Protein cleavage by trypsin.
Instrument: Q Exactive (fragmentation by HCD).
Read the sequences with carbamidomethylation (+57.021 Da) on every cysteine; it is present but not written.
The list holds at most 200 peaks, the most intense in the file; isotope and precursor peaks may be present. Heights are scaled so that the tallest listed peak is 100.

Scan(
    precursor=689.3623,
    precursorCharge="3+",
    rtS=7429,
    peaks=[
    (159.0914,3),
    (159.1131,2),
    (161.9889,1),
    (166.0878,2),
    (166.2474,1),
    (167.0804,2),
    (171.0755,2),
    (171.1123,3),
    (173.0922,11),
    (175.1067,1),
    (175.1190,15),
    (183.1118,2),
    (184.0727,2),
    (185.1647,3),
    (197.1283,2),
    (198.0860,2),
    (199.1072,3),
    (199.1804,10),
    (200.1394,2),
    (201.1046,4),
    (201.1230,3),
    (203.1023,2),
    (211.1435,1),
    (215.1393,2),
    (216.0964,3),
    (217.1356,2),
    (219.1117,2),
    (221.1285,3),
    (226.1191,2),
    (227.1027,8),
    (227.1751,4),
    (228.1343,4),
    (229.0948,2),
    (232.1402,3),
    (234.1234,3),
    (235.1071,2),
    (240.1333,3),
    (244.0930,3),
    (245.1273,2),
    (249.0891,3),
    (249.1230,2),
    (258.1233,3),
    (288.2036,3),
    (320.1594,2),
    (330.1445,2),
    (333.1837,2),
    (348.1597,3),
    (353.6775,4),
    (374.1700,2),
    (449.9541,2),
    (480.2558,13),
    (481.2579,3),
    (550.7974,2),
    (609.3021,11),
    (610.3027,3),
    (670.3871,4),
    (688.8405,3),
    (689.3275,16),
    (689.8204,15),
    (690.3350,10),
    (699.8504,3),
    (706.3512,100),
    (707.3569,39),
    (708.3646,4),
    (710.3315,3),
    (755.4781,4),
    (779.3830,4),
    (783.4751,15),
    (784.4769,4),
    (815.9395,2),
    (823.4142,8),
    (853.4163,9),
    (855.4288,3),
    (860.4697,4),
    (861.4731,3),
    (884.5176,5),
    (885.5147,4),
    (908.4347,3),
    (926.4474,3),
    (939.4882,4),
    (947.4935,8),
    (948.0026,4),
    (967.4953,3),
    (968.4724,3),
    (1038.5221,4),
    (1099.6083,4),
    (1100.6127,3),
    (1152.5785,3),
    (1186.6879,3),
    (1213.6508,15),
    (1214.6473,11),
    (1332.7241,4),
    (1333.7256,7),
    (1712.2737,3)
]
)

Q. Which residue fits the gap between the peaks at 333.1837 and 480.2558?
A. The step is 147.0721; phenylalanine (F) has residue mass 147.0684 and matches it.

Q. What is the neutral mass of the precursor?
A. First m/z − 1.00728, then × 3: 2065.065 Da.

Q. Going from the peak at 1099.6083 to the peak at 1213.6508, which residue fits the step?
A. With a residue mass of 114.0429, asparagine (N) matches the gap of 114.0425.

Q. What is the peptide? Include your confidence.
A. TALDRLLTTNNFPEFTGR
Conf.: 0.99

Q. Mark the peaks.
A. 175.1190: y1 | 232.1402: y2 | 333.1837: y3 | 480.2558: y4 | 609.3021: y5 | 706.3512: y6 | 353.6775: y6^2 | 853.4163: y7 | 947.4935: y16^2 | 173.0922: b2 | 670.3871: b6 | 783.4751: b7 | 884.5176: b8 | 1099.6083: b10 | 1213.6508: b11 | 755.4781: a7 | 175.1067: int. TT-28 | 197.1283: int. LT-18 | 198.0860: int. TN-18 | 199.1072: int. PE-28 | 199.1804: int. LL-28 | 203.1023: int. TT | 215.1393: int. LT | 216.0964: int. TN | 221.1285: int. FT-28 | 227.1027: int. PE | 227.1751: int. LL | 229.0948: int. NN | 245.1273: int. FP | 249.1230: int. FT | 374.1700: int. FPE | 481.2579: y4 13C | 610.3027: y5 13C | 707.3569: y6 13C | 708.3646: y6 13C2 | 784.4769: b7 13C | 885.5147: b8 13C | 948.0026: y16^2 13C | 1100.6127: b10 13C | 1214.6473: b11 13C

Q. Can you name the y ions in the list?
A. y1, y2, y3, y4, y5, y6, y7 and y16.

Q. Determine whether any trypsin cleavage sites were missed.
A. Yes: after R5 (1 in all).

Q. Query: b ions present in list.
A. b2, b6, b7, b8, b10 and b11.